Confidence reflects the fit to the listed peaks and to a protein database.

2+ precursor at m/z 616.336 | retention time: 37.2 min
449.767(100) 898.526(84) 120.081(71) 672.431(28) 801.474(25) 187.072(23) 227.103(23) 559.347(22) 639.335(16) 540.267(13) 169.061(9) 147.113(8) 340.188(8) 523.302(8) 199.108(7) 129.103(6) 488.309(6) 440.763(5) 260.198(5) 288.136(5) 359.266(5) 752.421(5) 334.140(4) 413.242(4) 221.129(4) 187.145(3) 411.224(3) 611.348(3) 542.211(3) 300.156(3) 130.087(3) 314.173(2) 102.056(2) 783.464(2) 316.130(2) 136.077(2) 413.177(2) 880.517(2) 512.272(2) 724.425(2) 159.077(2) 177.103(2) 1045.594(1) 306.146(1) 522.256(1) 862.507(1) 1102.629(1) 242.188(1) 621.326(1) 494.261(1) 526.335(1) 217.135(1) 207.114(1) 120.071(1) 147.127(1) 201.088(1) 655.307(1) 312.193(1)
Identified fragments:
147.113 → y1
260.198 → y2
359.266 → y3
488.309 → y4
559.347 → y5
672.431 → y6
801.474 → y7
898.526 → y8
449.767 → y8^2
1045.594 → y9
523.302 → y9^2
187.072 → b2
334.140 → b3
129.103 → y1-H2O
130.087 → y1-NH3
242.188 → y2-H2O
783.464 → y7-H2O
880.517 → y8-H2O
440.763 → y8-H2O^2
169.061 → b2-H2O
316.130 → b3-H2O
655.307 → b6-H2O
102.056 → a1
159.077 → a2
306.146 → a3
199.108 → PE-CO internal
201.088 → AE internal
227.103 → PE internal
300.156 → AEV internal
314.173 → EIA internal
340.188 → PEI internal
411.224 → PEIA internal
413.242 → IAEV internal
540.267 → PEIAE internal
639.335 → PEIAEV internal
120.081 → Imm-F
Interpretation: EGFPEIAEVLK
Posterior probability: 99%
Modified residues: none
Theoretical neutral mass: 1230.6496 Da
Matched intensity: 92%
Cleavages seen: 9 of 10
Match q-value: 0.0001
From protein: Rubrerythrin (MMP1136, Q6LY55)
Protein's organism: Methanococcus maripaludis
Measured neutral mass: 1230.657 Da

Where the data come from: Species in the dataset: Nitratidesulfovibrio vulgaris str. Hildenborough and Methanococcus maripaludis S2. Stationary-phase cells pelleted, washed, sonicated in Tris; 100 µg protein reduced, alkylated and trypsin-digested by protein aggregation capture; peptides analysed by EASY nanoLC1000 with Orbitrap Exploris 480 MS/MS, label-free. Sample conditions: treatment: monoculture; material: whole cells; medium: CCMA medium, anaerobic, 37 °C; time: stationary phase. The proteins were cleaved with trypsin. Mass spectrometer: Orbitrap Exploris 480. Fragmentation method: HCD.